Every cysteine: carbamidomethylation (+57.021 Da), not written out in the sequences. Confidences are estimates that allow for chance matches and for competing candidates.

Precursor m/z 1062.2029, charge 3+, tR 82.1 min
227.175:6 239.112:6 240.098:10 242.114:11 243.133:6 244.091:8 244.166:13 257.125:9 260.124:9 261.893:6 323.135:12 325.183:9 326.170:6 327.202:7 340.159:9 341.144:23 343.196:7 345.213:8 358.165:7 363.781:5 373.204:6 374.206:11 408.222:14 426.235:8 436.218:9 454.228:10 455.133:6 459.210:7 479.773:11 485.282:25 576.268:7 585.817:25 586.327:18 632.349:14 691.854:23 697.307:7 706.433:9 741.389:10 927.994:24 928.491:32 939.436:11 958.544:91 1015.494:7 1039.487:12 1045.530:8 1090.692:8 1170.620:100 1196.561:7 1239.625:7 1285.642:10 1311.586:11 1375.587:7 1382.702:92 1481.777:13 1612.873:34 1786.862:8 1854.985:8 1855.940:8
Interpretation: QQTIEDLEVASDPLYVPDPDPTKFPVNR at M+1 (90%)
Mods: none
Chemical formula: C142H219N35O48
Cleavages seen: 10 of 27
Species: Homo sapiens
Measured neutral mass: 3183.587 Da (M+1 peak)
What each peak is: 239.11 b2-H2O | 240.10 b2-NH3 | 243.13 internal IE | 257.13 b2 | 326.17 internal DPL | 327.20 internal PTK | 340.16 b3-H2O | 341.14 b3-NH3 | 343.20 internal QTI | 358.17 b3 | 374.21 internal PLY | 454.23 b4-NH3 | 459.21 internal TIED | 479.77 y8^2 | 485.28 y4 | 585.82 y10^2 | 632.35 y5 | 691.85 y12^2 | 697.31 b6-H2O | 741.39 y13^2 | 927.99 y16^2 | 928.49 y16^2 isotope | 939.44 b8-H2O | 958.54 y8 | 1039.49 b9-NH3 | 1170.62 y10 | 1196.56 b11-H2O | 1285.64 y11 | 1311.59 b12-H2O | 1382.70 y12 | 1481.78 y13 | 1854.99 y16

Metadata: The sample analysed here came from Homo sapiens. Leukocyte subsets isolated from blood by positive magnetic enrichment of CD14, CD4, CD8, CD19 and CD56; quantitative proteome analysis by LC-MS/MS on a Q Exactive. Precursor fragmentation: HCD.